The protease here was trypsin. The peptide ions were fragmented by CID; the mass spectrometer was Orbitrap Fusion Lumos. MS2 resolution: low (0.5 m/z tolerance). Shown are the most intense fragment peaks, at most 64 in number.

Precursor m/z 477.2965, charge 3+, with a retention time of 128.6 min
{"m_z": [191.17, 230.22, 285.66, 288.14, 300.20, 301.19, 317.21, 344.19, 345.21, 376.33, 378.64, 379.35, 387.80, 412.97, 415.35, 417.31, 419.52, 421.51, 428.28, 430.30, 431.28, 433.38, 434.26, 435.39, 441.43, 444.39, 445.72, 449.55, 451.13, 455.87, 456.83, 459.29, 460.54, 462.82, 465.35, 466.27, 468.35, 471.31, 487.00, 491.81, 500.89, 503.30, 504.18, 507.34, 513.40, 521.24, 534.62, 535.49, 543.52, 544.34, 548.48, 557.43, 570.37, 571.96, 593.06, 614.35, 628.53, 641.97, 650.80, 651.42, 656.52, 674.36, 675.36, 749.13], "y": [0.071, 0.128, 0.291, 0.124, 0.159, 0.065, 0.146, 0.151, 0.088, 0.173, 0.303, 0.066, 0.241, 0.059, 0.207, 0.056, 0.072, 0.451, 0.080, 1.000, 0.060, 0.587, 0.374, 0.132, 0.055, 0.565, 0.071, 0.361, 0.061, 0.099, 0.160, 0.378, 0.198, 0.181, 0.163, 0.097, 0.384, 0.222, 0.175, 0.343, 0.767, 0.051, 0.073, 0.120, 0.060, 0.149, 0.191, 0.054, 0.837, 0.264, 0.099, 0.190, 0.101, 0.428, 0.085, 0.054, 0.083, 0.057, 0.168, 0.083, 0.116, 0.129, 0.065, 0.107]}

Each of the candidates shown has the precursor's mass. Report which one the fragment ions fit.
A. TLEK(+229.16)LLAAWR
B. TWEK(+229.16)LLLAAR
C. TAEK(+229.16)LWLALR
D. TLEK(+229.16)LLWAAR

B, sequence TWEK(+229.16)LLLAAR.

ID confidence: confident, 99%
Marked peaks: 430.30: y(4); 543.52: y(5); 500.89: b(6)++; 444.39: b(5)++; 571.96: y(8)++; 544.34: y(5) iso1; 387.80: b(4)++; 471.31: precursor-H2O+++; 557.43: b(7)++; 300.20: y(3)-NH3; 317.21: y(3); 288.14: b(2); 507.34: y(7)++; 656.52: y(6); 548.48: b(7)-H2O++; 593.06: b(8)++; 628.53: b(9)++; 431.28: y(4) iso1; 417.31: b(3)